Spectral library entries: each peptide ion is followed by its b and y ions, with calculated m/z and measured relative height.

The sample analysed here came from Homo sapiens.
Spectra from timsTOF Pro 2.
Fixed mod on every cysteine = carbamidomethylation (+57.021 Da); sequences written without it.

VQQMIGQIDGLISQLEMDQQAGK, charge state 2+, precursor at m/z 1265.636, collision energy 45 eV
531.289 <43> (y5)
600.317 <77> (b5)
657.339 <13> (b6)
777.356 <100> (y7)
785.397 <42> (b7)
898.482 <39> (b8)
1234.573 <28> (y11)
1296.698 <37> (b12)

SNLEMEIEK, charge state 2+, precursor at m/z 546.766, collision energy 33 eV
276.155 <100> (y2)
389.239 <54> (y3)
518.282 <68> (y4)
649.323 <91> (y5)
778.365 <53> (y6)
891.449 <65> (y7)

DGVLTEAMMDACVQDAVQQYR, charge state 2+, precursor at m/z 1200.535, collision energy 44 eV
338.182 <77> (y2)
466.241 <56> (y3)
594.299 <37> (y4)
615.298 <53> (b6)
686.336 <49> (b7)
693.368 <20> (y5)
764.405 <20> (y6)
817.376 <62> (b8)
879.432 <61> (y7)
1007.490 <50> (y8)
1063.443 <65> (b10)
1106.559 <21> (y9)
1134.481 <50> (b11)
1266.590 <36> (y10)
1294.511 <47> (b12)
1337.627 <8> (y11)
1393.580 <100> (b13)
1452.654 <49> (y12)
1583.694 <38> (y13)

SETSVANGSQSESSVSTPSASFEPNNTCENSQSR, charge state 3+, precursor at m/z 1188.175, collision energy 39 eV
477.242 <83> (y4)
504.230 <46> (b5)
591.284 <64> (y5)
653.776 <61> (y11(2+))
689.310 <41> (b7)
720.327 <25> (y6)
746.332 <31> (b8)
835.347 <44> (y14(2+))
880.358 <34> (y7)
961.422 <26> (b10)
962.908 <100> (y17(2+))
1013.432 <39> (y18(2+))
1048.454 <34> (b11)
1056.948 <51> (y19(2+))
1149.998 <42> (y21(2+))
1301.552 <31> (y24(2+))
1306.544 <24> (y11)
1437.608 <6> (y27(2+))
1450.629 <6> (b15)
1537.661 <17> (b16)
1638.709 <16> (b17)

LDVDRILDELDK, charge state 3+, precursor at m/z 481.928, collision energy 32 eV
262.140 <81> (y2)
375.224 <62> (y3)
501.285 <55> (y8(2+))
504.266 <44> (y4)
558.798 <77> (y9(2+))
599.315 <45> (b5)
608.333 <45> (y10(2+))
619.293 <56> (y5)
712.399 <100> (b6)
732.377 <23> (y6)
1069.552 <53> (b9)

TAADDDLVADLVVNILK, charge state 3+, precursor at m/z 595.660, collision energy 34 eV
586.392 <55> (y5)
589.210 <27> (b6)
702.294 <60> (b7)
913.572 <58> (y8)
1083.677 <100> (y10)

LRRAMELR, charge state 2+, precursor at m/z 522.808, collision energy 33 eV
417.246 <85> (y3)
548.286 <100> (y4)
619.323 <100> (y5)
775.424 <99> (y6)
931.525 <41> (y7)

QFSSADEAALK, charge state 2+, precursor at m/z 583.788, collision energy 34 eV
260.197 <100> (y2)
331.234 <64> (y3)
402.271 <52> (y4)
531.314 <30> (y5)
646.341 <41> (y6)
717.378 <34> (y7)
804.410 <36> (y8)
891.442 <43> (y9)
1020.463 <47> (b10)
1038.510 <6> (y10)

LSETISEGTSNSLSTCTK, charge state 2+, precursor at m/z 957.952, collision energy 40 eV
408.191 <77> (y3)
431.214 <61> (b4)
509.239 <80> (y4)
544.298 <34> (b5)
596.271 <73> (y5)
631.330 <80> (b6)
709.355 <86> (y6)
760.372 <77> (b7)
817.394 <61> (b8)
910.430 <100> (y8)
997.462 <78> (y9)
1155.531 <91> (y11)
1284.574 <80> (y12)

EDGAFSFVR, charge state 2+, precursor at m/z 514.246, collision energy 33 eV
245.077 <19> (b2)
302.098 <4> (b3)
421.256 <33> (y3)
508.288 <100> (y4)
655.356 <40> (y5)
726.393 <32> (y6)
783.415 <72> (y7)
898.442 <22> (y8)